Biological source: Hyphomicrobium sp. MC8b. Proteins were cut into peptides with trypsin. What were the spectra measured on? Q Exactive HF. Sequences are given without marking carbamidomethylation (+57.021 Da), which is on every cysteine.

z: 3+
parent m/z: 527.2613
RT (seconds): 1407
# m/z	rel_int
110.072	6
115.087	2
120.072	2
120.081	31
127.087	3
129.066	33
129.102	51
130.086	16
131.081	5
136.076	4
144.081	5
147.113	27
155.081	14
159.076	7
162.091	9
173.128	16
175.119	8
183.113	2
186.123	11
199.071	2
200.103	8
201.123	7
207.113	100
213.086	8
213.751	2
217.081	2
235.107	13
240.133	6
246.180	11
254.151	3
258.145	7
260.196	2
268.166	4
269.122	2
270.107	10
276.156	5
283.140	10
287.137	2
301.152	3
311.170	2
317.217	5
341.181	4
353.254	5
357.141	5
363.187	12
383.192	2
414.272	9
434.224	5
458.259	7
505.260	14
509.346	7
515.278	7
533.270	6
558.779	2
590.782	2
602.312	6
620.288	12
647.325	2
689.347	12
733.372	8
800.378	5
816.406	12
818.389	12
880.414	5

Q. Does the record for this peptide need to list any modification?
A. Yes, record oxidation on M9.

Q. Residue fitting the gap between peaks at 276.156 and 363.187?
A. Difference 87.031, in line with serine (S) (residue mass 87.032).

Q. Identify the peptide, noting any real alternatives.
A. GAASLDGKM[Oxidation]IDAASEK
Certainty: 0.99

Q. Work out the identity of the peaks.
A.
y1-H2O: 129.102
b2: 129.066
y1: 147.113
y1-NH3: 130.086
y5: 505.260
y6: 620.288
y3: 363.187
y8-CH4SO: 816.406
y7: 733.372
b3: 200.103
y2-H2O: 258.145
y10 2+: 533.270
y2: 276.156
y8: 880.414
y4: 434.224
int(DGK): 301.152
y11-CH4SO 2+: 558.779
y11 2+: 590.782
y12 2+: 647.325
b4-H2O: 269.122
b4: 287.137
Further peaks fit a co-eluting peptide: SFESSGPDVK, 2+, precursor 526.75. Ions: b2 235.107, y2 246.180, y4 458.259, y6 602.312, y7 689.347, y8 818.389